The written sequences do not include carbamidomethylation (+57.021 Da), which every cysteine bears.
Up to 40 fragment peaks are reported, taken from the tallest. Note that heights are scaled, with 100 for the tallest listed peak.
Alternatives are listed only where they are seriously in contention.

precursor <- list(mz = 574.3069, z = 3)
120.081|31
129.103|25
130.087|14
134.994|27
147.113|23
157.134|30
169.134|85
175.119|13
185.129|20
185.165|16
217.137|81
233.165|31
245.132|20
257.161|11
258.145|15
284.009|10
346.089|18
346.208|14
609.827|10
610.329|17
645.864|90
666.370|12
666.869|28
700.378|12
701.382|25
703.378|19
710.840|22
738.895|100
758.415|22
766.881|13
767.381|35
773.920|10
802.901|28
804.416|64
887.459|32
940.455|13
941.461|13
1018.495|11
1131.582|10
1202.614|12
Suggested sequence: IMADIRAQYEALAQK
Est. probability: 0.99
Modified residues: none
Error: +0.6 ppm
Intensity explained: 50%
Bonds covered: 7 of 14
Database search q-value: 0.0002
Protein's organism: Mus musculus
Neutral mass: 1719.899 Da
Order taken from the database: I5-R6, A7-L12, A13-Q14
Labelled peaks: 147.113: y1, 346.208: y3, 645.864: y11++, 703.378: y12++, 738.895: y13++, 804.416: y14++, 245.132: b2, 700.378: b6, 129.103: y1-H2O, 130.087: y1-NH3, 257.161: y2-H2O, 258.145: y2-NH3, 217.137: a2, 157.134: internal AL-CO, 185.129: internal AL

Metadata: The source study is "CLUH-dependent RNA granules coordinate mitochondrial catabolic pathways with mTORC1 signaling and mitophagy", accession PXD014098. Sample from Mus musculus. Recorded for this sample: material: primary hepatocytes; genotype: liver-specific Cluh knockout. Proteins were subjected to digestion with trypsin. Measured on Q Exactive (HCD).